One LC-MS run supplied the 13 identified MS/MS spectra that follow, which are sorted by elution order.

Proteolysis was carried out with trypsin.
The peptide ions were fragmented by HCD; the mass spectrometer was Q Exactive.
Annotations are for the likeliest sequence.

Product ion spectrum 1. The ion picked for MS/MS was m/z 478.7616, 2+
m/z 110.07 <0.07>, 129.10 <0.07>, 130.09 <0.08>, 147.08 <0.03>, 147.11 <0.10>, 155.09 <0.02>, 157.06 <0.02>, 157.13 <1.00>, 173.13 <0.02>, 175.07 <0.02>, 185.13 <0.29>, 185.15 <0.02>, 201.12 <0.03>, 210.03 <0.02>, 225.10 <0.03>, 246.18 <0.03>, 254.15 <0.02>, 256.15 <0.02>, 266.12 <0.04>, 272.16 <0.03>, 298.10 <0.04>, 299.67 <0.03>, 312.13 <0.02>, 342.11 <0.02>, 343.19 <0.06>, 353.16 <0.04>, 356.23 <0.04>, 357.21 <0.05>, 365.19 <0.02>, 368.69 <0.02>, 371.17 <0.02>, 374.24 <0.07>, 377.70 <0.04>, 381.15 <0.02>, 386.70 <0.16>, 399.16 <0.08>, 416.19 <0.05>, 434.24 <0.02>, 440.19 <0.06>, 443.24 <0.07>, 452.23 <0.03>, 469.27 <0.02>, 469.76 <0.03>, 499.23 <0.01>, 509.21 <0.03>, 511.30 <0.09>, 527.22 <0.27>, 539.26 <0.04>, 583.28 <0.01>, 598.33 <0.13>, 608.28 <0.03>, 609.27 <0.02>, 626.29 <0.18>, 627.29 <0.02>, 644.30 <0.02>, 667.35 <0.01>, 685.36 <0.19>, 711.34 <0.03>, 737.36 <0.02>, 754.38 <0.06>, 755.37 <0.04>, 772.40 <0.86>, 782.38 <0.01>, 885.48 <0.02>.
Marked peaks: [(147.11, "y1 +K"), (246.18, "y2 +V"), (374.24, "y3 +Q"), (511.30, "y4 +H"), (256.15, "y4(2+)"), (598.33, "y5 +S"), (299.67, "y5(2+)"), (685.36, "y6 +S"), (343.19, "y6(2+)"), (772.40, "y7 +S"), (386.70, "y7(2+)"), (885.48, "y8 +L"), (443.24, "y8(2+)"), (185.13, "b2 +AL"), (272.16, "b3 +S"), (583.28, "b6 +SSH"), (711.34, "b7 +Q"), (129.10, "y1-H2O"), (130.09, "y1-NH3"), (356.23, "y3-H2O"), (357.21, "y3-NH3"), (667.35, "y6-H2O"), (754.38, "y7-H2O"), (755.37, "y7-NH3"), (377.70, "y7-H2O(2+)"), (434.24, "y8-H2O(2+)"), (254.15, "b3-H2O"), (157.13, "a2"), (469.76, "prec-H2O(2+)"), (147.08, "internal SS-CO"), (157.06, "internal SS-H2O"), (173.13, "internal LS-CO"), (175.07, "internal SS"), (201.12, "internal LS"), (225.10, "internal SH"), (266.12, "internal HQ"), (312.13, "internal SSH"), (353.16, "internal SHQ"), (365.19, "internal HQV"), (399.16, "internal SSSH"), (440.19, "internal SSHQ"), (452.23, "internal SHQV"), (110.07, "Imm-H")]
Interpretation: ALSSSHQVK
Conf.: 99%
Competing matches: none close
Order not shown by the fragments: none

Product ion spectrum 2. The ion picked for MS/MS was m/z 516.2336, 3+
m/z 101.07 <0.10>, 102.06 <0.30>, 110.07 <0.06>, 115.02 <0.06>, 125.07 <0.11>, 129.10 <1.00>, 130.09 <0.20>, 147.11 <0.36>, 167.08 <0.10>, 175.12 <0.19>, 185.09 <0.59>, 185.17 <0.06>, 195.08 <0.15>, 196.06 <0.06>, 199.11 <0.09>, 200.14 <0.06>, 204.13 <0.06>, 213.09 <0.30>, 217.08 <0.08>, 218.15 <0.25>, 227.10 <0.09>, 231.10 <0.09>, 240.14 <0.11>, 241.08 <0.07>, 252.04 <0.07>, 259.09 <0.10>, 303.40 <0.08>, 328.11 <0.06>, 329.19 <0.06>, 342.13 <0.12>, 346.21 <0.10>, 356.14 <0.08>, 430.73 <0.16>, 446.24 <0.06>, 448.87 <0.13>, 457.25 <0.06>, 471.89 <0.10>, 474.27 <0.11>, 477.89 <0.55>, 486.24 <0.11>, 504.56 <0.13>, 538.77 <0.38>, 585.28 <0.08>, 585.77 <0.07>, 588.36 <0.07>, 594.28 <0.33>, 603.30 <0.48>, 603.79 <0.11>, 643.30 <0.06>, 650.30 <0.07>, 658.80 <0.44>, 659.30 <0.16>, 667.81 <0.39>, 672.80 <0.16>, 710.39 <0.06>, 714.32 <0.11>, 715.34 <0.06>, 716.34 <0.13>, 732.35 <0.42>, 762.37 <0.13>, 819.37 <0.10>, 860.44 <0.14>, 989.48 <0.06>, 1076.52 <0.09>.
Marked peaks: [(147.11, "y1 +K"), (218.15, "y2 +A"), (346.21, "y3 +Q"), (474.27, "y4 +Q"), (603.30, "y5 +E"), (732.35, "y6 +E"), (860.44, "y7 +K"), (430.73, "y7(2+)"), (989.48, "y8 +E"), (1076.52, "y9 +S"), (538.77, "y9(2+)"), (667.81, "y11(2+) +EE"), (716.34, "y12(2+) +P"), (477.89, "y12(3+)"), (213.09, "b2 +DP"), (342.13, "b3 +E"), (129.10, "y1-H2O"), (130.09, "y1-NH3"), (200.14, "y2-H2O"), (329.19, "y3-NH3"), (457.25, "y4-NH3"), (715.34, "y6-NH3"), (486.24, "y8-H2O(2+)"), (594.28, "y10-H2O(2+)"), (658.80, "y11-H2O(2+)"), (659.30, "y11-NH3(2+)"), (195.08, "b2-H2O"), (185.09, "a2"), (199.11, "internal PE-CO"), (217.08, "internal ES"), (227.10, "internal PE"), (231.10, "internal EE-CO"), (241.08, "internal EE-H2O"), (259.09, "internal EE"), (356.14, "internal PEE"), (101.07, "Imm-Q"), (102.06, "Imm-E")]
Interpretation: DPEESEKEEQQAK
Conf.: 99%
Competing matches: none close
Order not shown by the fragments: none

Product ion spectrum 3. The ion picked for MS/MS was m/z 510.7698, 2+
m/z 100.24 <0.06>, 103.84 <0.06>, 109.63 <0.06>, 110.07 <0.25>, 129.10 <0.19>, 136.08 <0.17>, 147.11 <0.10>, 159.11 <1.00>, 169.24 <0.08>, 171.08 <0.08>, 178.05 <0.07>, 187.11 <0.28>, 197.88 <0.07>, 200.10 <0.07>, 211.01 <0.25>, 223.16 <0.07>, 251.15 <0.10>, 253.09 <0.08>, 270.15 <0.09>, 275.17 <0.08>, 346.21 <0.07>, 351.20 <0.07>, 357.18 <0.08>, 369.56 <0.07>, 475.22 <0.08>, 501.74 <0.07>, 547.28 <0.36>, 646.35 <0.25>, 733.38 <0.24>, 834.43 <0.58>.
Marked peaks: [(147.11, "y1 +K"), (275.17, "y3 +GA"), (346.21, "y4 +A"), (547.28, "y6 +SN"), (646.35, "y7 +V"), (733.38, "y8 +S"), (834.43, "y9 +T"), (187.11, "b2 +SV"), (129.10, "y1-H2O"), (270.15, "b3-H2O"), (357.18, "b4-H2O"), (159.11, "a2"), (200.10, "internal AGA")]
Interpretation: SVTSVSNAGAK
Conf.: 99%
Competing matches: none close
Order not shown by the fragments: S1-V2, S6-N7, G9-A10

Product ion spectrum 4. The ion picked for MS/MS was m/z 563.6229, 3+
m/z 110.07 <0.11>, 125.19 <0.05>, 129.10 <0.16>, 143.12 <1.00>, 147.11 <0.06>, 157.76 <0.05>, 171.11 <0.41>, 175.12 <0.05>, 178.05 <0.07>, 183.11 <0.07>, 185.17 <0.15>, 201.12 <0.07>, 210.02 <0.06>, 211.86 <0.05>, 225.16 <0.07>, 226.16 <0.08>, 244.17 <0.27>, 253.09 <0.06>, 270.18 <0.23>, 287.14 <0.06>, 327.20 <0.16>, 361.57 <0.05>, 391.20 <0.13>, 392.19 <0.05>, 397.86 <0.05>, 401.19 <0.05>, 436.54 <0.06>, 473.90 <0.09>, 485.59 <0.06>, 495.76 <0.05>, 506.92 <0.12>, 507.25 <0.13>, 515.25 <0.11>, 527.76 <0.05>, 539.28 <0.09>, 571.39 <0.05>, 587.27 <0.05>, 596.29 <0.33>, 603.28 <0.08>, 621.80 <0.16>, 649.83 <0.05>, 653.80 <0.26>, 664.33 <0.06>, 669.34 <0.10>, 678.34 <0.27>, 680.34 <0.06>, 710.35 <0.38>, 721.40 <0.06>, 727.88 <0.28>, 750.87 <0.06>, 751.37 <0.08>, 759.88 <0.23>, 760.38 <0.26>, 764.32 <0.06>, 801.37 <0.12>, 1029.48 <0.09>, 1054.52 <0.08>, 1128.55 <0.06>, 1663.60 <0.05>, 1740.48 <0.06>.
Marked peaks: [(147.11, "y1 +K"), (244.17, "y2 +P"), (391.20, "y3 +M[+15.9949]"), (603.28, "y5 +PD"), (1054.52, "y9"), (527.76, "y9(2+)"), (596.29, "y10(2+) +H"), (653.80, "y11(2+) +D"), (710.35, "y12(2+) +L"), (473.90, "y12(3+)"), (759.88, "y13(2+) +V"), (506.92, "y13(3+)"), (171.11, "b2 +GL"), (270.18, "b3 +V"), (649.83, "b12(2+)"), (129.10, "y1-H2O"), (226.16, "y2-H2O"), (327.20, "y3-CH4SO"), (539.28, "y5-CH4SO"), (495.76, "y9-CH4SO(2+)"), (587.27, "y10-H2O(2+)"), (621.80, "y11-CH4SO(2+)"), (678.34, "y12-CH4SO(2+)"), (727.88, "y13-CH4SO(2+)"), (750.87, "y13-H2O(2+)"), (751.37, "y13-NH3(2+)"), (143.12, "a2"), (253.09, "internal DH"), (110.07, "Imm-H"), (507.25, "y13(3+) 13C"), (760.38, "y13(2+) 13C")]
Interpretation: GLVLDHGTRHPDM[+15.9949]PK
Conf.: 99%
Competing matches: none close
Order not shown by the fragments: G1-L2, G7-H10, P11-D12

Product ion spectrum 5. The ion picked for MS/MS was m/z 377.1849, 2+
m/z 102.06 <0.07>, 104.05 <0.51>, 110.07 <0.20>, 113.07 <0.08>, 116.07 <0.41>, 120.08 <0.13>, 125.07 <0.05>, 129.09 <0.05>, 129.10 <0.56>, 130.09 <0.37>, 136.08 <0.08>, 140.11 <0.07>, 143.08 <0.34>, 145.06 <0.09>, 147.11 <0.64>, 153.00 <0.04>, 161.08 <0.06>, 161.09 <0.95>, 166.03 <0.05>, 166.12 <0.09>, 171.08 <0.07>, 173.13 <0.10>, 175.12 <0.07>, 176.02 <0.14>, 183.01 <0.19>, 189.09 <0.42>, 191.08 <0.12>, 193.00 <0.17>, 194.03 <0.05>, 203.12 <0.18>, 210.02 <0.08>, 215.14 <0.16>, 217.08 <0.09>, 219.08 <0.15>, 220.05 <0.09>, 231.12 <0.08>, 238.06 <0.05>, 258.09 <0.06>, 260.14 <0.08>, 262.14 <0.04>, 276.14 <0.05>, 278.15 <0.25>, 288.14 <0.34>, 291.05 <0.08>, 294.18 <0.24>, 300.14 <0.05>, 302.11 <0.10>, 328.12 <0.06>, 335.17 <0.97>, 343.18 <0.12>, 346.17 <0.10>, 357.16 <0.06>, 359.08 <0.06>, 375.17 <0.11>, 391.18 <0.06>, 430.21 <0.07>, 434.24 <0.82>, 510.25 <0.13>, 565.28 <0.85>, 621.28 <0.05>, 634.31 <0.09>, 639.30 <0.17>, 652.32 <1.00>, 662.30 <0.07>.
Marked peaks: [(147.11, "y1 +K"), (278.15, "y2 +M"), (335.17, "y3 +G"), (434.24, "y4 +V"), (565.28, "y5 +M"), (652.32, "y6 +S"), (189.09, "b2 +TS"), (129.10, "y1-H2O"), (130.09, "y1-NH3"), (260.14, "y2-H2O"), (634.31, "y6-H2O"), (171.08, "b2-H2O"), (302.11, "b3-H2O"), (161.09, "a2"), (191.08, "internal SM-CO"), (203.12, "internal MV-CO"), (219.08, "internal SM"), (231.12, "internal MV"), (288.14, "internal MVG"), (375.17, "internal SMVG"), (104.05, "Imm-M")]
Interpretation: TSMVGMK
Conf.: 99%
Competing matches: none close
Order not shown by the fragments: none

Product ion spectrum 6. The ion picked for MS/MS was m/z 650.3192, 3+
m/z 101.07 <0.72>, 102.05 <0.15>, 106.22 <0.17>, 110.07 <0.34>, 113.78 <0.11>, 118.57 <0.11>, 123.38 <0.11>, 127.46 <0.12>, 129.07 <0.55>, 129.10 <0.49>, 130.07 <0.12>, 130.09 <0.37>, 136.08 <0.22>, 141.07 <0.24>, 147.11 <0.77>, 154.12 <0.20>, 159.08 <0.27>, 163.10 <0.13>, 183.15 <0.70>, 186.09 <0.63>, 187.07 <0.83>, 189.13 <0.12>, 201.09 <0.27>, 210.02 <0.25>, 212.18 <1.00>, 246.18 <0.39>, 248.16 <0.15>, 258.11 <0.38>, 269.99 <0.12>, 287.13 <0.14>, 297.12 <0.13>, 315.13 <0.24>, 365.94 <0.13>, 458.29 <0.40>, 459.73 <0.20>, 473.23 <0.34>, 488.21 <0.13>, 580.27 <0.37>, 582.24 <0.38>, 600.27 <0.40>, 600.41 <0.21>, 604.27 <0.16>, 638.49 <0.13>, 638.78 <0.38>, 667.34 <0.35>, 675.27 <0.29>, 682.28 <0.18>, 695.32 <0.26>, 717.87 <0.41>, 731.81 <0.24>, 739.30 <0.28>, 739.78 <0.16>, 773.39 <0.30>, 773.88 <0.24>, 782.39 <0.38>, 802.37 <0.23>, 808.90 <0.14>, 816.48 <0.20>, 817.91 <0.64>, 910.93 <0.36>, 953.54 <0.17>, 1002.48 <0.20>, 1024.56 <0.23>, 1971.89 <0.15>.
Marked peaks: [(147.11, "y1 +K"), (246.18, "y2 +V"), (600.41, "y5 +QLL"), (816.48, "y7 +TD"), (953.54, "y8 +H"), (1024.56, "y9 +A"), (667.34, "y12(2+) +GHD"), (717.87, "y13(2+) +T"), (782.39, "y14(2+) +E"), (817.91, "y15(2+) +A"), (910.93, "y17(2+) +GE"), (129.07, "b2 +GA"), (186.09, "b3 +G"), (315.13, "b4 +E"), (675.27, "b14(2+)"), (739.30, "b15(2+) +Q"), (129.10, "y1-H2O"), (130.09, "y1-NH3"), (773.39, "y14-H2O(2+)"), (773.88, "y14-NH3(2+)"), (808.90, "y15-H2O(2+)"), (297.12, "b4-H2O"), (101.07, "a2"), (287.13, "a4"), (141.07, "internal TG-H2O"), (159.08, "internal TG"), (187.07, "internal GE"), (201.09, "internal EA"), (258.11, "internal AGE"), (102.05, "Imm-E"), (110.07, "Imm-H")]
Interpretation: GAGEAETGHDAHTDQLLVK
Conf.: 99%
Competing matches: none close
Order not shown by the fragments: G1-A2, G8-D10, T13-D14

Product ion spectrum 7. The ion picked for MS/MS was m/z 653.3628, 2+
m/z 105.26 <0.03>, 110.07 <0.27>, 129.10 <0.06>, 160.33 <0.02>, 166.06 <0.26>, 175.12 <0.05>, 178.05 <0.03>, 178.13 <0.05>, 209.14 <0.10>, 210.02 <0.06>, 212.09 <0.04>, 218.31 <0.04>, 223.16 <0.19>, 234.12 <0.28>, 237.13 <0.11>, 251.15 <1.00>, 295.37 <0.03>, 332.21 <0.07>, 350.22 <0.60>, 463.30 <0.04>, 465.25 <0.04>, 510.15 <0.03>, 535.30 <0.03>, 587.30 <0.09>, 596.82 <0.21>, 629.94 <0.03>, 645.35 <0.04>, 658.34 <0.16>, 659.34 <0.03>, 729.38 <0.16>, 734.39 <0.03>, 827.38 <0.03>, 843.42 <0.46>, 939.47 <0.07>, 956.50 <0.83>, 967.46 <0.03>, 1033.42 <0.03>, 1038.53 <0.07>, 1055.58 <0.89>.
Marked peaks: [(175.12, "y1 +R"), (587.30, "y4 +HQF"), (658.34, "y5 +A"), (729.38, "y6 +A"), (843.42, "y7 +N"), (956.50, "y8 +I"), (1055.58, "y9 +V"), (596.82, "y10(2+) +H"), (251.15, "b2 +LH"), (350.22, "b3 +V"), (463.30, "b4 +I"), (332.21, "b3-H2O"), (223.16, "a2"), (209.14, "internal HV-CO"), (237.13, "internal HV"), (110.07, "Imm-H")]
Interpretation: LHVINAAHQFR
Conf.: 99%
Competing matches: none close
Order not shown by the fragments: H8-F10

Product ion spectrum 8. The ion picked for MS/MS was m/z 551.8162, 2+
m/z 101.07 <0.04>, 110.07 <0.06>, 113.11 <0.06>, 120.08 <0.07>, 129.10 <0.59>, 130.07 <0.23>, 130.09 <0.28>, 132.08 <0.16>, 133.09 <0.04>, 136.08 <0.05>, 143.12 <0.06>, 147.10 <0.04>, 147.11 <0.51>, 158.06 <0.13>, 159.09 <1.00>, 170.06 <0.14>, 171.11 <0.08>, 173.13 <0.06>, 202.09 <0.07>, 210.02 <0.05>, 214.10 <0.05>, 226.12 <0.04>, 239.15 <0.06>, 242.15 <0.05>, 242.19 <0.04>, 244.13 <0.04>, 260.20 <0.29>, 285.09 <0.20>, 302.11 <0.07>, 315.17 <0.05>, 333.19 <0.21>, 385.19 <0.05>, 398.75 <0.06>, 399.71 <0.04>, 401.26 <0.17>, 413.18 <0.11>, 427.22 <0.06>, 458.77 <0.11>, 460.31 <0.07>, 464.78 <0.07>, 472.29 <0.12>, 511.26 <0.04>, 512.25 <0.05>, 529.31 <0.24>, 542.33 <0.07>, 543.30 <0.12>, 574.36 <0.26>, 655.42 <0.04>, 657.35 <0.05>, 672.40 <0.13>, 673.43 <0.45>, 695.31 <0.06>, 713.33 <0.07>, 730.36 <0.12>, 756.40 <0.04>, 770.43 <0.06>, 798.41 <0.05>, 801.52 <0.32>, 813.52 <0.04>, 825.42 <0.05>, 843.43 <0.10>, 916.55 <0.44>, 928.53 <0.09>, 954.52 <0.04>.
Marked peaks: [(147.11, "y1 +K"), (260.20, "y2 +I"), (460.31, "y4 +SI"), (574.36, "y5 +N"), (673.43, "y6 +V"), (801.52, "y7 +K"), (401.26, "y7(2+)"), (916.55, "y8 +D"), (458.77, "y8(2+)"), (302.11, "b2 +WD"), (730.36, "b6"), (843.43, "b7 +I"), (129.10, "y1-H2O"), (130.09, "y1-NH3"), (242.19, "y2-H2O"), (655.42, "y6-H2O"), (413.18, "b3-NH3"), (511.26, "b4-H2O"), (512.25, "b4-NH3"), (713.33, "b6-NH3"), (825.42, "b7-H2O"), (543.30, "prec-NH3(2+)"), (244.13, "internal DK"), (315.17, "internal NSI"), (159.09, "Imm-W")]
Interpretation: WDKVNSIIK
Conf.: 99%
Competing matches: none close
Order not shown by the fragments: none

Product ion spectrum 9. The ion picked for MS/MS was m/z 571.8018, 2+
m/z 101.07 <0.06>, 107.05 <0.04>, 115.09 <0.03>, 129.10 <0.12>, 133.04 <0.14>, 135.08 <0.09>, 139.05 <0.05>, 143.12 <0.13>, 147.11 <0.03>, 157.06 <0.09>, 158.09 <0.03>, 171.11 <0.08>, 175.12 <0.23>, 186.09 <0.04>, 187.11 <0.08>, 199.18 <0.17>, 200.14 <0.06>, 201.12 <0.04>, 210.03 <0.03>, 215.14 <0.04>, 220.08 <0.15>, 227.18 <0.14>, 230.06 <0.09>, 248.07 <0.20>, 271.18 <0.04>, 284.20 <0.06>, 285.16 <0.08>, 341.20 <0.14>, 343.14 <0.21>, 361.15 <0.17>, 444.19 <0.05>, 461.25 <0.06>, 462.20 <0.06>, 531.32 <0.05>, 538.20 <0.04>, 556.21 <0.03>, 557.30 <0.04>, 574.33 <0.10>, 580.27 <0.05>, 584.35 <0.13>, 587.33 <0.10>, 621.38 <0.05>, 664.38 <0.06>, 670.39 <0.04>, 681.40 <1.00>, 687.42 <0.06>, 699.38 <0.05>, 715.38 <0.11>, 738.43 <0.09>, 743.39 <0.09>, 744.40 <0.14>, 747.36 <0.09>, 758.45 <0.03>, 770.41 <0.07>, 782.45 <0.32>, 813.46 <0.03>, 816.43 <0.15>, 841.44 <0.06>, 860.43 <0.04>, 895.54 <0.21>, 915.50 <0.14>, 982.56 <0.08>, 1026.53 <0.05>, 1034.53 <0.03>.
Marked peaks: [(175.12, "y1 +R"), (584.35, "y5"), (681.40, "y6 +P"), (341.20, "y6(2+)"), (782.45, "y7 +T"), (895.54, "y8 +L"), (982.56, "y9 +S"), (248.07, "b2 +C[+57.0215]S"), (361.15, "b3 +L"), (462.20, "b4 +T"), (158.09, "y1-NH3"), (271.18, "y2-NH3"), (664.38, "y6-NH3"), (230.06, "b2-H2O"), (343.14, "b3-H2O"), (444.19, "b4-H2O"), (133.04, "a1"), (220.08, "a2"), (201.12, "internal SL"), (215.14, "internal LT"), (101.07, "Imm-Q")]
Interpretation: C[+57.0215]SLTPPQALR
Conf.: 99%
Competing matches: none close
Order not shown by the fragments: P6-L9

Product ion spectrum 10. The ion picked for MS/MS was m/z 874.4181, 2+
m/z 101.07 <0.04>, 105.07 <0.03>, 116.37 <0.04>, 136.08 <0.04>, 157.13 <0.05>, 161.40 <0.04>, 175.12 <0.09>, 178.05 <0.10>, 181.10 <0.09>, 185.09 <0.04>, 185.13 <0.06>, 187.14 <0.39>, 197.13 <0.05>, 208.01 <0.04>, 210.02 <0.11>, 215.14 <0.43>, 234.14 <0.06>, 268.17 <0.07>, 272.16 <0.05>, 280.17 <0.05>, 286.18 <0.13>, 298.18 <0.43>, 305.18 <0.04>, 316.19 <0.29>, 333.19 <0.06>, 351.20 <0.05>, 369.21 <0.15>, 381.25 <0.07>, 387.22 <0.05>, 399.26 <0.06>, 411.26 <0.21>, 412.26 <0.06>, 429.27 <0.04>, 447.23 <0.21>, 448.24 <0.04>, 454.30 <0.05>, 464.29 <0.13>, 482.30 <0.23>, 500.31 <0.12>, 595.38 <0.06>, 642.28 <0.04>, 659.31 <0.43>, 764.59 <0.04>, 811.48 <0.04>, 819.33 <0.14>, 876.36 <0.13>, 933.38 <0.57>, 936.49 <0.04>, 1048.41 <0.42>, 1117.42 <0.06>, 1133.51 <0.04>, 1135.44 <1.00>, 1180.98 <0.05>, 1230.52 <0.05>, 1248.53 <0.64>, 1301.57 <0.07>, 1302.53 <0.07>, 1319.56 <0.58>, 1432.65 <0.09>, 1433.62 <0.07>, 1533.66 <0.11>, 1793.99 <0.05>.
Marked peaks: [(175.12, "y1 +R"), (333.19, "y3 +TG"), (447.23, "y4 +N"), (659.31, "y6 +PD"), (819.33, "y7 +C[+57.0215]"), (876.36, "y8 +G"), (933.38, "y9 +G"), (1048.41, "y10 +D"), (1135.44, "y11 +S"), (1248.53, "y12 +L"), (1319.56, "y13 +A"), (1432.65, "y14 +I"), (215.14, "b2 +TL"), (316.19, "b3 +T"), (429.27, "b4 +I"), (500.31, "b5 +A"), (642.28, "y6-NH3"), (1117.42, "y11-H2O"), (1230.52, "y12-H2O"), (1301.57, "y13-H2O"), (1302.53, "y13-NH3"), (197.13, "b2-H2O"), (298.18, "b3-H2O"), (411.26, "b4-H2O"), (482.30, "b5-H2O"), (595.38, "b6-H2O"), (187.14, "a2"), (157.13, "internal IA-CO"), (185.13, "internal IA"), (268.17, "internal TIA-H2O"), (272.16, "internal ALS"), (286.18, "internal TIA"), (399.26, "internal LTIA")]
Interpretation: TLTIALSDGGC[+57.0215]PDNTGR
Conf.: 99%
Competing matches: none close
Order not shown by the fragments: T1-L2, P12-D13, T15-G16

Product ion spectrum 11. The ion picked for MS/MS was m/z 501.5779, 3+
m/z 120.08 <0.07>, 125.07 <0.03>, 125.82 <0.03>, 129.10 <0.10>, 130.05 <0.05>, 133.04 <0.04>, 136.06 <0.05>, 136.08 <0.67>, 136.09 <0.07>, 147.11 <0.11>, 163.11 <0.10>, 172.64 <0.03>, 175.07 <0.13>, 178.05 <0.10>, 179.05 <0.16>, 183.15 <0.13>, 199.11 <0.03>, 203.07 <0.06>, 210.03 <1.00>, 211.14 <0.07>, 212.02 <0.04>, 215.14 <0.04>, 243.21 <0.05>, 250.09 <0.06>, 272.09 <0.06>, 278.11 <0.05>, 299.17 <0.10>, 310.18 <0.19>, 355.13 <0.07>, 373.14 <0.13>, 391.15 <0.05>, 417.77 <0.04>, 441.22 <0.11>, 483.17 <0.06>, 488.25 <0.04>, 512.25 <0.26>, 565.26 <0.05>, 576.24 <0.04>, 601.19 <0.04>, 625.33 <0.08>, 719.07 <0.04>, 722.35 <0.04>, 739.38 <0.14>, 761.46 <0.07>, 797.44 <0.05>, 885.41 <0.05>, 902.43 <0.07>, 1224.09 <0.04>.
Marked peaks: [(147.11, "y1 +K"), (310.18, "y2 +Y"), (441.22, "y3 +M"), (512.25, "y4 +A"), (625.33, "y5 +I"), (739.38, "y6 +N"), (902.43, "y7 +Y"), (203.07, "b2 +DS"), (391.15, "b4 +ST"), (129.10, "y1-H2O"), (722.35, "y6-NH3"), (885.41, "y7-NH3"), (272.09, "b3-H2O"), (373.14, "b4-H2O"), (175.07, "a2"), (183.15, "internal PL-CO"), (199.11, "internal TP"), (211.14, "internal PL"), (278.11, "internal YN"), (299.17, "internal NIA"), (488.25, "internal PLYN"), (136.08, "Imm-Y")]
Interpretation: DSSTPLYNIAMYK
Conf.: 99%
Competing matches: none close
Order not shown by the fragments: D1-S2, S3-T4, P5-L6

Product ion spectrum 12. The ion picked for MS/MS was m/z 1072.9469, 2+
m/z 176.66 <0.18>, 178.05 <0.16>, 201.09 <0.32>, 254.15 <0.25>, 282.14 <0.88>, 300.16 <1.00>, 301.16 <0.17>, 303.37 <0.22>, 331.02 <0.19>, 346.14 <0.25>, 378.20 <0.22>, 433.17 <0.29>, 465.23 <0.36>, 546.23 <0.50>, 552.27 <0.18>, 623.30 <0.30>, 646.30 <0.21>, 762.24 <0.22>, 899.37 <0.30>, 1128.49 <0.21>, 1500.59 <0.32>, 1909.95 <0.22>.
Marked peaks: [(378.20, "y4"), (465.23, "y5 +S"), (552.27, "y6 +S"), (623.30, "y7 +A"), (899.37, "y9 +EM[+15.9949]"), (1500.59, "y14"), (201.09, "b2 +[+42.0106]-AS"), (300.16, "b3 +V"), (546.23, "b5 +MD"), (282.14, "b3-H2O"), (346.14, "internal VMD"), (433.17, "internal SVMD")]
Interpretation: [+42.0106]-ASVMDVDEEEVEM[+15.9949]ASSSSGK
Conf.: 90%
Competing matches: none close
Order not shown by the fragments: A1-S2, M4-D5, D7-V11, E12-M13, S17-K20

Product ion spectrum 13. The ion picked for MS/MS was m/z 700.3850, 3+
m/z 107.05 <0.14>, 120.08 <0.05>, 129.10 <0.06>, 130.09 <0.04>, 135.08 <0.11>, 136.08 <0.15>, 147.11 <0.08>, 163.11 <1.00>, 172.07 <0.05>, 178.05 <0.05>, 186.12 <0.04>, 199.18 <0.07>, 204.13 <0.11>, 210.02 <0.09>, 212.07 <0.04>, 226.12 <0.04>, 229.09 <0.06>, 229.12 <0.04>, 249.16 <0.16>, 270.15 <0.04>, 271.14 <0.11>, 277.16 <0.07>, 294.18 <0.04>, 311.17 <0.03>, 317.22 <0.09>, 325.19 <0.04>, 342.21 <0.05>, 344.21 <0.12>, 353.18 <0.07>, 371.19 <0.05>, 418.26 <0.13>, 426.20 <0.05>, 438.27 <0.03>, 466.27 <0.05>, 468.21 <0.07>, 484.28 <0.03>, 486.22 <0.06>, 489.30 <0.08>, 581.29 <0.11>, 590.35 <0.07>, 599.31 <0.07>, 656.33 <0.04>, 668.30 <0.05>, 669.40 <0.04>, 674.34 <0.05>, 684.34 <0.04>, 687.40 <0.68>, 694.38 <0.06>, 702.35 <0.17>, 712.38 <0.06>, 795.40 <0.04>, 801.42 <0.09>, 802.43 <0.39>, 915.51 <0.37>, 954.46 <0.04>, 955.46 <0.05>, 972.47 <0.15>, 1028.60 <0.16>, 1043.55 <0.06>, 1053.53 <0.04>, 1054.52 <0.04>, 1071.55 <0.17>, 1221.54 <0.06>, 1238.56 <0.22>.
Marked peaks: [(147.11, "y1 +K"), (204.13, "y2 +G"), (317.22, "y3 +I"), (418.26, "y4 +T"), (489.30, "y5 +A"), (590.35, "y6 +T"), (687.40, "y7 +P"), (344.21, "y7(2+)"), (802.43, "y8 +D"), (915.51, "y9 +I"), (1028.60, "y10 +L"), (277.16, "b2 +LY"), (702.35, "b7"), (801.42, "b8 +V"), (972.47, "b10 +GN"), (1071.55, "b11 +V"), (129.10, "y1-H2O"), (130.09, "y1-NH3"), (186.12, "y2-H2O"), (669.40, "y7-H2O"), (684.34, "b7-H2O"), (954.46, "b10-H2O"), (955.46, "b10-NH3"), (1053.53, "b11-H2O"), (1054.52, "b11-NH3"), (249.16, "a2"), (1043.55, "a11"), (694.38, "prec-H2O(3+)"), (172.07, "internal GN"), (229.12, "internal ID"), (270.15, "internal PTA"), (271.14, "internal VGN"), (311.17, "internal GPGV"), (371.19, "internal PTAT"), (484.28, "internal PTATI"), (136.08, "Imm-Y")]
Interpretation: LYDGPGVVGNVLIDPTATIGK
Conf.: 99%
Competing matches: none close
Order not shown by the fragments: L1-Y2, D3-V7, G9-N10